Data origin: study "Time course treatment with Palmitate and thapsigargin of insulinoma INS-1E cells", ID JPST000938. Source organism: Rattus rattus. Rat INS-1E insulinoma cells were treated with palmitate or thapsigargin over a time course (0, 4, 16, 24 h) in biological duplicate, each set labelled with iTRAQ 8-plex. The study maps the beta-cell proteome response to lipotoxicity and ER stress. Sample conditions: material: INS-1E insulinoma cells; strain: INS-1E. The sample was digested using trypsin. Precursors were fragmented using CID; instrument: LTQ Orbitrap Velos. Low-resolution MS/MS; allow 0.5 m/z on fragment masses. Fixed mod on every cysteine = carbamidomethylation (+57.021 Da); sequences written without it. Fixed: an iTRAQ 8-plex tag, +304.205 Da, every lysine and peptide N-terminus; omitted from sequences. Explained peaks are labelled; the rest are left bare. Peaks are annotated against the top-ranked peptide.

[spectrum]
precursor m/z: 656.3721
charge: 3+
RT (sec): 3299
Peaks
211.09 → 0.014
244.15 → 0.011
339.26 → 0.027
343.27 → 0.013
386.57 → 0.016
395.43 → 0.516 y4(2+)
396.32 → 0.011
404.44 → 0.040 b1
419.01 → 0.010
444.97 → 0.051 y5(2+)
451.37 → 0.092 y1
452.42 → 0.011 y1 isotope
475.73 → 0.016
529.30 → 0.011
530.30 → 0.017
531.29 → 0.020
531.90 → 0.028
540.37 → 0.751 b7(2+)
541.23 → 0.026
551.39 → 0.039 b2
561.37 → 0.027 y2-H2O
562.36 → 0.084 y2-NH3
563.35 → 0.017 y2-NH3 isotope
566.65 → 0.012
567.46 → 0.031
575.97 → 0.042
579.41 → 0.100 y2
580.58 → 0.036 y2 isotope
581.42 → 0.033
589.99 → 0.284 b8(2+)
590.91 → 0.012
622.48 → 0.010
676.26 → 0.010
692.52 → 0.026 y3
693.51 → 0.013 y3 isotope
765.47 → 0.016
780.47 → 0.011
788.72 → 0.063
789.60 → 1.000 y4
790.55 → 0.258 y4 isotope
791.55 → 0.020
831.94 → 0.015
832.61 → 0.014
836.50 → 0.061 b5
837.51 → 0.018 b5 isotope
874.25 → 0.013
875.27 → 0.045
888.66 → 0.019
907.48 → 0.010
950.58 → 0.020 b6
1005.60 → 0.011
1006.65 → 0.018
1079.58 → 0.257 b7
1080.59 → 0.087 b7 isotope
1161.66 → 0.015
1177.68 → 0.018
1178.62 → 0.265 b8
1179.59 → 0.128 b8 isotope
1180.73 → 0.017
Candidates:
#1 VM[+15.9949]VDANEVPIQK (0.99)
Modifications: oxidation on M2
Chemical formula: C72[13C]14H147N21[15N]2O26S
Calculated mass: 1966.1019 Da
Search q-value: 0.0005
Protein match: Glycine amidinotransferase, mitochondrial (Gatm, P50442)
Position in protein: 370-381
Order not shown by the fragments: V3-A5